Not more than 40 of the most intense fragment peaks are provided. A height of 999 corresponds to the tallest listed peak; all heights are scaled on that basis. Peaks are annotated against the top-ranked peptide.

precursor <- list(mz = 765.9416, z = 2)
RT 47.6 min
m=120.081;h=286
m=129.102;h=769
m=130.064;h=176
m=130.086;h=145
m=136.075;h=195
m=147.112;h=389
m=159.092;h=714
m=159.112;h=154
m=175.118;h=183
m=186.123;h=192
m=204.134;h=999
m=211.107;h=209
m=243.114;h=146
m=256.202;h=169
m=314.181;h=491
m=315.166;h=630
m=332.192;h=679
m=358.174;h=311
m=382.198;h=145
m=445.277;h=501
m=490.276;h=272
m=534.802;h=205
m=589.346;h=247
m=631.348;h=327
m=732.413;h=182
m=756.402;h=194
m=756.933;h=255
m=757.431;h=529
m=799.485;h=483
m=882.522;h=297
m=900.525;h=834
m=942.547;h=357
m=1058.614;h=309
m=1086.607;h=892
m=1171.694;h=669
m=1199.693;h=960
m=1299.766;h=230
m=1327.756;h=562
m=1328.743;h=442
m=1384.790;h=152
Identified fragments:
y1: 147.11
y2: 204.13
y3: 332.19
y4: 445.28
y5: 631.35
y6: 732.41
y8: 942.55
b4: 490.28
b5: 589.35
b7: 799.49
b8: 900.53
b9: 1086.61
b10: 1199.69
b11: 1327.76
b12: 1384.79
y1-H2O: 129.10
y1-NH3: 130.09
y2-H2O: 186.12
y3-H2O: 314.18
y3-NH3: 315.17
b8-H2O: 882.52
b9-H2O++: 534.80
a2: 159.11
a9: 1058.61
a10: 1171.69
p-H2O++: 756.93
p-NH3++: 757.43
imm. F: 120.08
imm. W: 159.09
Call: SVFRVPITWLQGK
Reliability: confident, 99%
Mods: none
Chemical formula: C73H115N19O17
Intensity explained: 85%

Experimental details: Recorded for this sample: run type: standard. The method of fragmentation was HCD. Sample: chemically synthesised peptides.